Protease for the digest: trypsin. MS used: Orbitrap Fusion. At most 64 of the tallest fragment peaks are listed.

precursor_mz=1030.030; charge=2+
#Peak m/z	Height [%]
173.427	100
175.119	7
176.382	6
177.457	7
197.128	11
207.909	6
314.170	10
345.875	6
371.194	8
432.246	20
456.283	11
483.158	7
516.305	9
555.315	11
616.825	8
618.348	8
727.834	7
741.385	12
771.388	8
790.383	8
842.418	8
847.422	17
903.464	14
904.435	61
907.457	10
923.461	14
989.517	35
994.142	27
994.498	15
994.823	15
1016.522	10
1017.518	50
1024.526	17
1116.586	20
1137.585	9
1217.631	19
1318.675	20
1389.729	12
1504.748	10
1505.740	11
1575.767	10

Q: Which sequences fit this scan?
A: AVAELADATTVIGGGDSVN(+0.98)AVK 0.90

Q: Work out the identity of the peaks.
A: 314.170 -> int. AEL, 371.194 -> b4, 432.246 -> y4, 555.315 -> b6, 618.348 -> y6, 741.385 -> b8, 790.383 -> y8, 842.418 -> b9, 847.422 -> y9, 904.435 -> y10, 994.498 -> y21 2+, 1017.518 -> y11, 1024.526 -> b11-H2O, 1116.586 -> y12, 1217.631 -> y13, 1318.675 -> y14, 1389.729 -> y15, 1504.748 -> y16, 1505.740 -> y16 M+1, 1575.767 -> y17

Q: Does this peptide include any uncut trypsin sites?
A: There are none.

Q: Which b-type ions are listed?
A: b4, b6, b8 and b9.

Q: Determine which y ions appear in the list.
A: y4, y6, y8, y9, y10, y11, y12, y13, y14, y15, y16, y17 and y21.